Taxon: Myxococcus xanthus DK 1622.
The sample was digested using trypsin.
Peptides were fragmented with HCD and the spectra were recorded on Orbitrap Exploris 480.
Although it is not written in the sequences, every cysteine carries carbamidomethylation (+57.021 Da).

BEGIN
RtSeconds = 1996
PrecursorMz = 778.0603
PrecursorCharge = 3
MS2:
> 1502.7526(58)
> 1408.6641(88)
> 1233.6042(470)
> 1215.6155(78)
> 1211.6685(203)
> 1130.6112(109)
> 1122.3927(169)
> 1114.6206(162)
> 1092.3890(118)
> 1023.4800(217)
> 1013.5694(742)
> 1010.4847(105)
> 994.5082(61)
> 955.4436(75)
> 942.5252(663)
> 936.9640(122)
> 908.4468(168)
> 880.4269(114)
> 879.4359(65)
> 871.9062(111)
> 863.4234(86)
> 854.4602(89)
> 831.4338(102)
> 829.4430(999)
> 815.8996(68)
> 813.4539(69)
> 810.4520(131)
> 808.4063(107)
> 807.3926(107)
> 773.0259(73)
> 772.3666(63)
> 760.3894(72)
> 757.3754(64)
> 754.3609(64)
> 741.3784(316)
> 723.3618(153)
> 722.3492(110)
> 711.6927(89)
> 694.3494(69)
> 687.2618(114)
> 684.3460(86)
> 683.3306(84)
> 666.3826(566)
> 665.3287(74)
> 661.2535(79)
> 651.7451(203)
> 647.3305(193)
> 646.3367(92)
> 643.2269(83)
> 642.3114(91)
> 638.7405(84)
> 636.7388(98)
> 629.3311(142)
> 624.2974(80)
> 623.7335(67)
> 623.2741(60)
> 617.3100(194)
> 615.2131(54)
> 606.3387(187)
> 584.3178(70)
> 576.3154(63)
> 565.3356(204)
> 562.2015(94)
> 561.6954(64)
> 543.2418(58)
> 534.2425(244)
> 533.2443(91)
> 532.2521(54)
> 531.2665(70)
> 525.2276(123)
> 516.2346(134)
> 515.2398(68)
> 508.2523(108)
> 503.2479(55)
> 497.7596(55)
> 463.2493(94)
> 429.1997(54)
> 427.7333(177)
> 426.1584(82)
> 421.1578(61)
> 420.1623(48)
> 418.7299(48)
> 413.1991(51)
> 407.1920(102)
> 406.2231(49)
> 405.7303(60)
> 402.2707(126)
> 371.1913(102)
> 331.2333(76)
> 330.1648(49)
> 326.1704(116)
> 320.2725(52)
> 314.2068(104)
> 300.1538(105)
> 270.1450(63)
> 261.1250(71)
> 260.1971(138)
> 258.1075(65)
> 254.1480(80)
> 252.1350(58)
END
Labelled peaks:
y(4): 371.19
y(5): 508.25
y(6): 623.27
y(7): 722.35
y(9): 908.45
y(10): 1023.48
y(12): 1233.60
y(12)^2: 617.31
b(2): 258.11
b(5): 543.24
b(6): 642.31
b(7): 741.38
b(8): 854.46
y(12)-H2O: 1215.62
b(4)-H2O: 426.16
b(5)-H2O: 525.23
b(6)-H2O: 624.30
b(7)-H2O: 723.36
b(10)-H2O: 994.51
internal PLD: 326.17
Possible sequences:
- EQGEVVVLASSPLDSVVDHPTPG 99%
Formula: C101H162N26O37
Monoisotopic mass: 2331.1594 Da
Precursor mass error: -0.1 ppm
Intensity explained: 21%
Backbone bonds with an ion: 12 of 22
Protein match: Efflux transporter, RND family, MFP subunit (MXAN_0666, Q1DEI9)
Peptide ends: one end was not made by the enzyme
Order not fixed by the main ion series: E1-Q2, G3-V5, A9-S11, P12-L13, S15-V16, P20-G23